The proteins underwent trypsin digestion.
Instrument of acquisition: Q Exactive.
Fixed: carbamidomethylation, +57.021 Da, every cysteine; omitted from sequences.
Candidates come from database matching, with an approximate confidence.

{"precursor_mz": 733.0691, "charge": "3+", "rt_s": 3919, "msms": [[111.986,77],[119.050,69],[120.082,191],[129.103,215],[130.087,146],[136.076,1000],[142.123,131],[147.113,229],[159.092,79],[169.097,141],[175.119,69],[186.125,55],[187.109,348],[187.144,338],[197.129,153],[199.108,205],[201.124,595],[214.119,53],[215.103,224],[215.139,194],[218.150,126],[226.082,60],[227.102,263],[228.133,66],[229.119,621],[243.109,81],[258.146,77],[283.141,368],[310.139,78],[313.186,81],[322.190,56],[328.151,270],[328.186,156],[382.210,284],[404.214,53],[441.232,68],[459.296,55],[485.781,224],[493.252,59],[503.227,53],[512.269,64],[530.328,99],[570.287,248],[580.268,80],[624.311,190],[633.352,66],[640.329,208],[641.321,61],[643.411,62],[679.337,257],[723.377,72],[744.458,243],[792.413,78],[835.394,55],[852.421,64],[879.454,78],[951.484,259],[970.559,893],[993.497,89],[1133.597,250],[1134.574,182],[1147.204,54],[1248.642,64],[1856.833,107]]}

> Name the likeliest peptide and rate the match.
DLVNQPANVIYPETLAQIAK (confident)

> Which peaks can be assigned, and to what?
136.076: Imm-Y
970.559: y9
229.119: b2
201.124: a2
283.141: internal PAN
187.144: internal TL-CO
382.210: internal PANV
328.151: internal PET
227.102: internal PE
951.484: b9
570.287: b5
744.458: y7
147.113: y1
485.781: y9++
129.103: y1-H2O
640.329: internal PETLAQ
199.108: internal PE-CO
215.139: internal TL
328.186: b3
197.129: internal TL-H2O
130.087: y1-NH3
169.097: internal PA
218.150: y2
530.328: y5
243.109: internal NQ
313.186: internal LAQ
310.139: internal PET-H2O
441.232: internal PETL
852.421: b8
512.269: internal PETLA
643.411: y6
186.125: internal VN-CO
459.296: y4
835.394: b8-NH3
214.119: internal VN
Looks chimeric with: DVLSFM[Oxidation]NPASQNSLVEEFR (3+), giving y1 175.119, b2 215.103, y2 322.190, y4 580.268, y5 679.337, y7 879.454, y8 993.497